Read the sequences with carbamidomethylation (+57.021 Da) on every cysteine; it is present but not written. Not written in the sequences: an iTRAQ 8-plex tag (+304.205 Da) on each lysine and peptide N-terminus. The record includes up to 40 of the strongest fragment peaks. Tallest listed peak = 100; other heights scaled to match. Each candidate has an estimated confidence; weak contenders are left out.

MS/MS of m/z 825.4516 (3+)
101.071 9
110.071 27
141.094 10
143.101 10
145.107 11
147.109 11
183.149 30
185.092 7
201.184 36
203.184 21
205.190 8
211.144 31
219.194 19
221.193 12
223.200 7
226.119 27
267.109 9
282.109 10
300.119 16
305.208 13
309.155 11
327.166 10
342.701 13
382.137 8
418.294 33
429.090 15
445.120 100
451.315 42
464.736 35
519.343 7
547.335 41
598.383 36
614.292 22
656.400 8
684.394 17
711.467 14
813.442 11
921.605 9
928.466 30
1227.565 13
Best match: LEHEDPSDPQTPLIFK (confidence 99%)
Mods: only the fixed ones
Formula: C98[13C]14H176N26[15N]2O34
Calculated monoisotopic mass: 2473.3314 Da
Intensity explained: 67%
Protein: Presequence protease, mitochondrial (Pitrm1, A0A0G2K6D5)
Location: 183-198
Peaks accounted for: 101.071 [imm(Q)]; 110.071 [imm(H)]; 183.149 [internal PL-CO]; 185.092 [internal PS]; 211.144 [internal PL]; 226.119 [internal PQ]; 267.109 [internal EH]; 282.109 [internal DPS-H2O]; 300.119 [internal DPS]; 305.208 [tag ion]; 309.155 [internal PQT-H2O]; 327.166 [internal PQT]; 342.701 [b3(2+)]; 382.137 [internal HED]; 418.294 [b1]; 451.315 [y1]; 464.736 [b5(2+)]; 519.343 [a2]; 547.335 [b2]; 598.383 [y2]; 614.292 [b8(2+)]; 656.400 [a3]; 684.394 [b3]; 711.467 [y3]; 813.442 [b4]; 921.605 [y5]; 928.466 [b5]; 1227.565 [b8]

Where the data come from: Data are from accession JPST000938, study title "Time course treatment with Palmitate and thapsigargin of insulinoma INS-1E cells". This sample is of Rattus rattus origin. Sample conditions: material: INS-1E insulinoma cells; strain: INS-1E. Protease: trypsin. Data were collected with HCD fragmentation on LTQ Orbitrap Velos.